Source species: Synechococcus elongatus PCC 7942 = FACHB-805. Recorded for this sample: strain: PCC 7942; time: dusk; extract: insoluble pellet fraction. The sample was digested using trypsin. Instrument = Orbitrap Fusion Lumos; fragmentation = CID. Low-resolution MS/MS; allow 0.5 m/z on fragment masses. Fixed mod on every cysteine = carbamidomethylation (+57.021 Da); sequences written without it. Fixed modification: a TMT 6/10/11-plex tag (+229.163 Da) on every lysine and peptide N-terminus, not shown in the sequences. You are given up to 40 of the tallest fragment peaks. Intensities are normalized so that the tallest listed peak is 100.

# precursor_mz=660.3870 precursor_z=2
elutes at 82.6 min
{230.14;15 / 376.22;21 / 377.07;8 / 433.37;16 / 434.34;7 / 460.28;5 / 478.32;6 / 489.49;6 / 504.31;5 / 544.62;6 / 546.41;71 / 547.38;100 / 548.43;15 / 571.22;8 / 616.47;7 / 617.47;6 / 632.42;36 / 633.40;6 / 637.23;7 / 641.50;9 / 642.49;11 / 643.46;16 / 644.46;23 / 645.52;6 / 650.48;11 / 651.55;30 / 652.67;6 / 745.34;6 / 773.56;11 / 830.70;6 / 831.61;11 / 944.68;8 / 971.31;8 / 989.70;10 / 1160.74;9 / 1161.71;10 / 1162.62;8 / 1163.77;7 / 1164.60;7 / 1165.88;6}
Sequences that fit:
* GFLGNLLSNR, probable
Formula: C56[13C]4H99N16[15N]O16 | Calculated monoisotopic mass: 1318.7560 Da | Mass error: +2.6 ppm | Bonds covered: 4 of 9 | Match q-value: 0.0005 | Protein: ATP synthase subunit b (atpF, Q31RF3) | Observed mass: 1318.759 Da
Fragment ions:
y3	376.22
b2	434.34
y4	489.49
b3	547.38
b3 M+1	548.43
precursor-H2O++	651.55
y7	773.56
b6	831.61
b7	944.68